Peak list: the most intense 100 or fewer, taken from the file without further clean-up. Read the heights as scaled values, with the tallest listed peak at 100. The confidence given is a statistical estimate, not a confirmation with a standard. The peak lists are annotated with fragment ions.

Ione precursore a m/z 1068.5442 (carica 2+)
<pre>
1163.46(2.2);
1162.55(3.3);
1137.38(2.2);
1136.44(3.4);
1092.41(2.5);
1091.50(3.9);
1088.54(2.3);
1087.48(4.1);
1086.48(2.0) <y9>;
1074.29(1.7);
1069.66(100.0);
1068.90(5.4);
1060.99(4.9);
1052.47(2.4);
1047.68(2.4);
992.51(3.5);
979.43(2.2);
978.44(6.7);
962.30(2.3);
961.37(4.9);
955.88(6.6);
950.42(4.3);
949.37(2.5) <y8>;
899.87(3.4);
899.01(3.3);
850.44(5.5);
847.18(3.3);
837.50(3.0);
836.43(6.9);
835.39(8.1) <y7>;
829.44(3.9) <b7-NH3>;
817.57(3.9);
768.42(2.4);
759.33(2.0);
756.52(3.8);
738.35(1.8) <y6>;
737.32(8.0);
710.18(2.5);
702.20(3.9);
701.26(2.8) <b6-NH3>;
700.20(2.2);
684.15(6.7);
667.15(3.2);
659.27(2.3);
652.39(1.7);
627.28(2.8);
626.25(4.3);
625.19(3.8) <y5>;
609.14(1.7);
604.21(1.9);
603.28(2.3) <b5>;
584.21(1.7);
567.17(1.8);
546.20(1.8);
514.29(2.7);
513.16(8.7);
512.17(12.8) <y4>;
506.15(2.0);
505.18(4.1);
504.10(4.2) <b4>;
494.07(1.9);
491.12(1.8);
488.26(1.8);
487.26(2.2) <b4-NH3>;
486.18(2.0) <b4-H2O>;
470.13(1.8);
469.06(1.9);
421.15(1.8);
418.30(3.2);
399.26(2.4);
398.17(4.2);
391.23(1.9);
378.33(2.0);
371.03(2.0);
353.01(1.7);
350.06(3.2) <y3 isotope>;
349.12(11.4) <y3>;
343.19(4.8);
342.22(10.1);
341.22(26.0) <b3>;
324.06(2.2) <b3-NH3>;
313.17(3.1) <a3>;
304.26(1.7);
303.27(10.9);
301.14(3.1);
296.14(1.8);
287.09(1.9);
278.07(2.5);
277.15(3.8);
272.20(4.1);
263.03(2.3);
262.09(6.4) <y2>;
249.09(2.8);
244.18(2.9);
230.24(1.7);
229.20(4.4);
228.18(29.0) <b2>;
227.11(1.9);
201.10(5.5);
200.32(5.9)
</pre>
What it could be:
- NILYVDQGFHNPLLYSDK | 0.99
Modifications: none; Chemical formula: C99H146N24O29; From protein: tRNA-specific 2-thiouridylase MnmA (mnmA, O35020); Position in protein: 266-283; Organism: Bacillus subtilis

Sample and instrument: Taxon: Bacillus subtilis subsp. subtilis NCIB 3610 = ATCC 6051 = DSM 10. Sample conditions: strain: NCIB 3610; material: pellicle biofilm cells; time: 32 h. Cleavage enzyme: trypsin. Fragmentation mode: HCD. The fragment scans are low resolution (about ±0.5 m/z).